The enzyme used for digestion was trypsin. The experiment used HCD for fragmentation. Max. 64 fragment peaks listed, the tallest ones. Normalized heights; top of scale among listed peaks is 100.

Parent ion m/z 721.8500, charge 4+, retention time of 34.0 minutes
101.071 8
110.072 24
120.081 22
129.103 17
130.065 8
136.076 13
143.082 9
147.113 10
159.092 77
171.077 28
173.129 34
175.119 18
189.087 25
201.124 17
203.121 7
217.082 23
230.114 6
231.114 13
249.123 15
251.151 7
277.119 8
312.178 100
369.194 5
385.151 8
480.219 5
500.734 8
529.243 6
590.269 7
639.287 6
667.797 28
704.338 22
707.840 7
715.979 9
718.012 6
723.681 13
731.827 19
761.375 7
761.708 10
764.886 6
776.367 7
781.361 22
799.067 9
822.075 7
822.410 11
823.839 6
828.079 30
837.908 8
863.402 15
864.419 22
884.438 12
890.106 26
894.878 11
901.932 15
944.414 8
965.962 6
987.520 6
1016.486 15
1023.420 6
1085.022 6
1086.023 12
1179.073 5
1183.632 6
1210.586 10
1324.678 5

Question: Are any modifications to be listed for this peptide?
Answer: Yes: deamidation on N1.

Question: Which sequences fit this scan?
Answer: N[Deamidated]TWSILHTQGALVQGGYGHSSVYDHR
Reliability: 99%

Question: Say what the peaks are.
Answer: y2 312.178, imm. W 159.092, internal-SI-CO 173.129, y23^3 828.079, y12^2 667.797, y24^3 890.106, a2 189.087, imm. H 110.072, b2 217.082, y16-H2O^2 864.419, y14^2 781.361, y13^2 731.827, y1 175.119, internal-SI 201.124, y19^2 1016.486, y7 863.402, y17^2 901.932, y20^3 723.681, imm. Y 136.076, b11 1210.586, y21^3 iso1 761.708, y22^3 799.067, imm. Q 101.071, y8^2 500.734, y15^2 837.908, b3-H2O 385.151, y6 776.367, internal-LH 251.151, y4 590.269, y21^3 761.375, y18^2 965.962, y11^2 639.287, y9^2 529.243, y20^2 1085.022, internal-TQ 230.114

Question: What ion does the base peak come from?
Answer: That peak, m/z 312.178, is y2: the last 2 residues (HR), charge 1+.